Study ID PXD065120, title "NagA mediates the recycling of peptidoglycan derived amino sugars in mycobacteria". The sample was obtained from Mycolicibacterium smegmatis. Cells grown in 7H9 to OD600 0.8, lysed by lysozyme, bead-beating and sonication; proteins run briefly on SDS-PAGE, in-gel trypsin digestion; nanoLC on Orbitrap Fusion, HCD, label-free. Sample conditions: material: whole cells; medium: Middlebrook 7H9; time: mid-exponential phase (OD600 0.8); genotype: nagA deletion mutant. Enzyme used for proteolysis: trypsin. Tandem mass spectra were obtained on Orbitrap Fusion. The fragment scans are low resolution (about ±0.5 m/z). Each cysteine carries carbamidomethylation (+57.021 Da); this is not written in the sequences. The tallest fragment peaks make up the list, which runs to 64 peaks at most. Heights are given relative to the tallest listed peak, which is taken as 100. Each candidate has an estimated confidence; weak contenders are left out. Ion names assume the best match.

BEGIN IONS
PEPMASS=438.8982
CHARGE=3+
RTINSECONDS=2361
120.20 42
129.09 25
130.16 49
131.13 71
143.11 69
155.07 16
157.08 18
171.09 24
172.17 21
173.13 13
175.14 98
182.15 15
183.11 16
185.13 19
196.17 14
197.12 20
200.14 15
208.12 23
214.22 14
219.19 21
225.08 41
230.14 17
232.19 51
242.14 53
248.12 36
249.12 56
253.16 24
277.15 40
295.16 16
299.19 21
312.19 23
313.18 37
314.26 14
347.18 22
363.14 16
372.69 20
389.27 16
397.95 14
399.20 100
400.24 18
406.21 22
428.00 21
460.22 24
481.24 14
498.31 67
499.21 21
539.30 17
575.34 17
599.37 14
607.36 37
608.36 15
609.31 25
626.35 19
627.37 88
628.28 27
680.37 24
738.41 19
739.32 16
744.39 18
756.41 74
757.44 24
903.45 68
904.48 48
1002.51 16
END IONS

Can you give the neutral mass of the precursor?
Neutral mass = 3 × (m/z − 1.00728) = 1313.673 Da.

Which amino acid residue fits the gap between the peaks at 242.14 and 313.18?
The gap is 71.04, which matches alanine (A), residue mass 71.04.

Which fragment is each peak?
{"175.14": "y1+ +R", "312.19": "y2+ +H", "399.20": "y3+ +S", "200.14": "y3++", "498.31": "y4+ +V", "627.37": "y5+ +E", "756.41": "y6+ +E", "253.16": "y6+++", "903.45": "y7+ +F", "1002.51": "y8+ +V", "242.14": "b2+ +LQ", "313.18": "b3+ +A", "481.24": "y4-NH3+", "609.31": "y5-H2O+", "738.41": "y6-H2O+", "214.22": "a2+", "295.16": "b3-H2O+ or y2-NH3+", "120.20": "Imm-F", "400.24": "y3+ 13C", "499.21": "y4+ 13C", "628.28": "y5+ 13C", "757.44": "y6+ 13C", "904.48": "y7+ 13C"}

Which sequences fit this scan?
LQAVFEEVSHR
Certainty: 99%
Lower-ranked matches: none

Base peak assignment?
mz=399.20; ion=y3+; description=the last 3 residues (SHR), charge 1+

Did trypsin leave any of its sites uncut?
None present.

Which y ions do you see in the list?
y1, y2, y3, y4, y5, y6, y7 and y8.